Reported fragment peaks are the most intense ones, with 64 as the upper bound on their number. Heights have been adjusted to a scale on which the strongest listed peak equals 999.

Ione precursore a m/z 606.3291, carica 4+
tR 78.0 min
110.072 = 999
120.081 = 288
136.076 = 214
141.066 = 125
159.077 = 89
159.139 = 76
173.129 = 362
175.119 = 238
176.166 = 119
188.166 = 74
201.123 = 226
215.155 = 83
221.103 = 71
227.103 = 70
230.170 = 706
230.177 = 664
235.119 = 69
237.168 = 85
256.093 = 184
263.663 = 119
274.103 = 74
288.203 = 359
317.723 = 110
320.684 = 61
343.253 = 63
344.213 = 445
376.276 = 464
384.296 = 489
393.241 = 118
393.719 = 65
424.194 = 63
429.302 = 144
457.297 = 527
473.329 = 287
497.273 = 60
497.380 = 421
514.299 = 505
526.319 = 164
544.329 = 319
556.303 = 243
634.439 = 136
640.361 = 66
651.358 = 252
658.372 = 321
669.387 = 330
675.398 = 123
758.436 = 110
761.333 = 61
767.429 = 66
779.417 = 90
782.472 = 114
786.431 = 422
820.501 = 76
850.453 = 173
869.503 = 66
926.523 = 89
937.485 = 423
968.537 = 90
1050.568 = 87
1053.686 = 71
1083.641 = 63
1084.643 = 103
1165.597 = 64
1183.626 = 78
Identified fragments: 175.12 y1 +R, 288.20 y2 +L, 514.30 y4 +PE, 651.36 y5 +H, 779.42 y6 +Q, 850.45 y7 +A, 937.49 y8 +S, 1050.57 y9 +I, 1165.60 y10 +D, 344.21 b1 +(tmt)-N, 457.30 b2 +I, 544.33 b3 +S, 658.37 b4 +N, 786.43 b5 +Q, 497.27 y4-NH3, 526.32 b3-H2O, 640.36 b4-H2O, 968.54 b7-H2O, 429.30 a2, 758.44 a5, 141.07 int. GT-H2O, 159.08 int. GT, 173.13 int. IS-CO, 201.12 int. IS, 227.10 int. PE, 235.12 int. HP, 256.09 int. GTD-H2O, 274.10 int. GTD, 424.19 int. SAQH, 110.07 Imm-H, 230.17 intact tag
Ranked matches:
1. (tmt)-NISNQLSIGTDISAQHPELR 0.99
Modified residues: a TMT 6/10/11-plex tag on the N-terminus
Elemental formula: C100[13C]4H173N30[15N]O35
Intensity explained: 59%
Bonds covered: 14 of 19
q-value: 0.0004
Protein match: Secernin-2 (SCRN2, Q96FV2)
Taxon: Homo sapiens
Order taken from the database: L6-T10, P17-E18

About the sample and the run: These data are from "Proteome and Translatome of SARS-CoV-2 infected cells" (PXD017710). Species: Homo sapiens. The sample: run type: fraction series; material: cells; fraction: 7. Proteins were subjected to digestion with trypsin. Mass spectrometer Q Exactive HF, fragmentation HCD.